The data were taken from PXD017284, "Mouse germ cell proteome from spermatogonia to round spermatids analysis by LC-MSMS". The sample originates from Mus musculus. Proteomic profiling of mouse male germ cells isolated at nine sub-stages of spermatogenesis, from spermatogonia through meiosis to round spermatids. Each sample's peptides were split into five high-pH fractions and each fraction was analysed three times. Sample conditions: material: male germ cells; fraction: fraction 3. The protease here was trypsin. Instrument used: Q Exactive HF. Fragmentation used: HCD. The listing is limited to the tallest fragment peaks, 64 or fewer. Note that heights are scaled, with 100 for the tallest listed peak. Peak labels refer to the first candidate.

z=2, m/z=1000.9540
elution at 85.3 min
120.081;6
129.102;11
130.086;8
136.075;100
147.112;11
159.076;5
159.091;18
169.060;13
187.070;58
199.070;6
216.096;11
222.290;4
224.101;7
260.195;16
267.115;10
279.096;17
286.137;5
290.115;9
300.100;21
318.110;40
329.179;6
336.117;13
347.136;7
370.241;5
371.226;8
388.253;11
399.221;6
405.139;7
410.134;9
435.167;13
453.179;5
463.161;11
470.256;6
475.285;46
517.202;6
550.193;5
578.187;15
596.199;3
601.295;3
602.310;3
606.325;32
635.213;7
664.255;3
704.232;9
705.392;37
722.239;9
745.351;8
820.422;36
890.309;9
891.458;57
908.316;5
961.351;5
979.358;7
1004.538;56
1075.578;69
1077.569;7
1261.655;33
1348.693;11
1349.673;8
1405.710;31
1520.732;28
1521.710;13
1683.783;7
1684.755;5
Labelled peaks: 129.102 -> y1-H2O, 130.086 -> y1-NH3, 136.075 -> imm(Y), 147.112 -> y1, 159.076 -> a2, 159.091 -> imm(W), 169.060 -> b2-H2O, 187.070 -> b2, 216.096 -> internal-SQ, 260.195 -> y2, 279.096 -> internal-YD, 286.137 -> internal-ADV, 290.115 -> a3, 300.100 -> b3-H2O, 318.110 -> b3, 329.179 -> internal-SQL, 336.117 -> internal-YDG, 347.136 -> internal-MSQ, 370.241 -> y3-H2O, 371.226 -> y3-NH3, 388.253 -> y3, 399.221 -> internal-LADV, 410.134 -> internal-MYD, 463.161 -> b4-H2O, 475.285 -> y4, 578.187 -> b5-H2O, 596.199 -> b5, 606.325 -> y5, 635.213 -> b6-H2O, 705.392 -> y6, 722.239 -> b7-H2O, 820.422 -> y7, 891.458 -> y8, 908.316 -> b8-H2O, 979.358 -> b9-H2O, 1004.538 -> y9, 1075.578 -> y10, 1261.655 -> y11, 1348.693 -> y12, 1405.710 -> y13, 1520.732 -> y14, 1683.783 -> y15
Assignment: EGMYDGSWALADVMSQLK [firm]
PTMs: none | Chemical formula: C87H133N21O29S2 | Share of listed intensity explained: 86% | Bonds covered: 16 of 17 | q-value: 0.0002 | Source protein: Probable ATP-dependent RNA helicase DDX27 (Ddx27, Q921N6) | Protein's organism: Mus musculus | Observed mass: 1999.893 Da